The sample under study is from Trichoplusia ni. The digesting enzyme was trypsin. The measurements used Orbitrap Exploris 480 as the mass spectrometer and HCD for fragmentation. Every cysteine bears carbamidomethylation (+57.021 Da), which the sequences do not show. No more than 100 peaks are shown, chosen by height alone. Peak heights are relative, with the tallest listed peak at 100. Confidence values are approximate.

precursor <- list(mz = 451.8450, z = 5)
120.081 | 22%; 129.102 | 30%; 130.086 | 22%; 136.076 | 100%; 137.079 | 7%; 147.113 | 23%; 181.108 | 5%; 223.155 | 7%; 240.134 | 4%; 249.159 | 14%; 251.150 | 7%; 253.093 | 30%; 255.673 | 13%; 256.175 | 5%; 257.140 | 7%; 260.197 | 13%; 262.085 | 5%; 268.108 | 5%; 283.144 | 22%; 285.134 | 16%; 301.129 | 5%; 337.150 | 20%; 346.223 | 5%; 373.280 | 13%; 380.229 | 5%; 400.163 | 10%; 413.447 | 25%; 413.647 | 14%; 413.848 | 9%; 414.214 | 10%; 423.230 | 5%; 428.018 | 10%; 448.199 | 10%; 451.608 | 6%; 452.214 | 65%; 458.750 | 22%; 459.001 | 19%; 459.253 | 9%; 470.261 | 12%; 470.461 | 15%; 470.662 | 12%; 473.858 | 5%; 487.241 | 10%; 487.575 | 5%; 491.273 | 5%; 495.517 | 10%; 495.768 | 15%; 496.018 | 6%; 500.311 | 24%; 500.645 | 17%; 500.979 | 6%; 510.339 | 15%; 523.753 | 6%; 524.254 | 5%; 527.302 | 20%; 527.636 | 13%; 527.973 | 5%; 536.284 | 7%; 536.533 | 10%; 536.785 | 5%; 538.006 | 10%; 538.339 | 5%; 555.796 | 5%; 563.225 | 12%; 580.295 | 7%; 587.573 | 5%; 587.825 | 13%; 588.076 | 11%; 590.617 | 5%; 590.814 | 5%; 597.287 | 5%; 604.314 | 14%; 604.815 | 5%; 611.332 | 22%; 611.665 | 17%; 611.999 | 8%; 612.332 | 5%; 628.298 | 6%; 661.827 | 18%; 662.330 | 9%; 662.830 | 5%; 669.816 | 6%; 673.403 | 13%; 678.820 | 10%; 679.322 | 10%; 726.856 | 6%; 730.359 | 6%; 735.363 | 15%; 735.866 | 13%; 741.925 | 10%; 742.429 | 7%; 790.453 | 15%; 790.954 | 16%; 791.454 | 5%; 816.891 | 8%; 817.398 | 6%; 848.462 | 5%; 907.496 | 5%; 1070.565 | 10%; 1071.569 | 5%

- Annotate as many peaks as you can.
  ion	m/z
y1	147.113
y2	260.197
y3	373.280
y4	510.339
y4 2+	255.673
y5	673.403
y12 2+	741.925
y13 2+	790.453
y13 3+	527.302
y15 3+	611.332
b12 2+	735.363
y1-H2O	129.102
y1-NH3	130.086
y15-H2O 2+	907.496
b12-NH3 2+	726.856
a2	249.159
int FHD	400.163
int LYH	414.214
int YFH	448.199
int YFHD	563.225
immonium F	120.081
immonium Y	136.076
immonium Y 13C	137.079
y4 2+ 13C	256.175
y13 3+ 13C	527.636
y13 3+ 13C2	527.973
y15 3+ 13C	611.665
y15 3+ 13C2	611.999
y15 3+ 13C3	612.332
b12 2+ 13C	735.866
y12 2+ 13C	742.429
y13 2+ 13C	790.954
y13 2+ 13C2	791.454

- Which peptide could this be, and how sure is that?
  IYFHDPNERPVTLYHILK (99%)

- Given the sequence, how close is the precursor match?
  That is an error of -0.6 ppm, since the calculated m/z is 451.8453.